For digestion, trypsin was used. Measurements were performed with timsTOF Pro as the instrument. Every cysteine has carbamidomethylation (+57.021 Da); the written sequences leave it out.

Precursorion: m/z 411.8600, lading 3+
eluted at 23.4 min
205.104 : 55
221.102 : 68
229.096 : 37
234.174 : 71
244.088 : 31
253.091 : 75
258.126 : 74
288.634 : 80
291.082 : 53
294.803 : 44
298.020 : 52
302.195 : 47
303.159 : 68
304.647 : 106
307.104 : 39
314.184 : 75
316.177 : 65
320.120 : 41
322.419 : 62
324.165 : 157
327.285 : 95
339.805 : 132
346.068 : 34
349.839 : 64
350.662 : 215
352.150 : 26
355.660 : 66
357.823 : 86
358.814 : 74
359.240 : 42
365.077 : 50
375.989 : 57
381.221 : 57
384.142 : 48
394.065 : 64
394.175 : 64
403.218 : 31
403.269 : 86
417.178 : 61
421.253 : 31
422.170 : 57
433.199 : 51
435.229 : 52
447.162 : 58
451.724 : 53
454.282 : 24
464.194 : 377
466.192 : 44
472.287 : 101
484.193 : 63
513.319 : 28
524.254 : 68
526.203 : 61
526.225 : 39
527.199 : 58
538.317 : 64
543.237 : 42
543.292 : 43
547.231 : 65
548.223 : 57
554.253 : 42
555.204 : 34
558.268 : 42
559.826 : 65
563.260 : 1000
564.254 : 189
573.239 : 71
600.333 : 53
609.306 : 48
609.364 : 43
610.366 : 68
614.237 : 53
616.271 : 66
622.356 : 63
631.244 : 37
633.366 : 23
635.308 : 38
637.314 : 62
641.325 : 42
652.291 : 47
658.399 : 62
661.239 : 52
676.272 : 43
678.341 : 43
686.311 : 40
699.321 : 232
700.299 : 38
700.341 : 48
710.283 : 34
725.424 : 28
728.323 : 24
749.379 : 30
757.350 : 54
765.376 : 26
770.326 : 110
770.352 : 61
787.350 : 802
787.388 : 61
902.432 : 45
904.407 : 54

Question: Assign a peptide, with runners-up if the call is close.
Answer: DAFISHVCER
Match probability: 99%
Alternatives: nothing close

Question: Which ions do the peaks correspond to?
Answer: y3 at 464.194 | y4 at 563.260 | y5^2 at 350.662 | y6 at 787.350 | y6^2 at 394.175 | y8^2 at 524.254 | y8^3 at 349.839 | y3-NH3 at 447.162 | y6-NH3 at 770.326 | internal-SHV at 324.165 | internal-SHVC at 484.193 | internal-HVCE at 526.203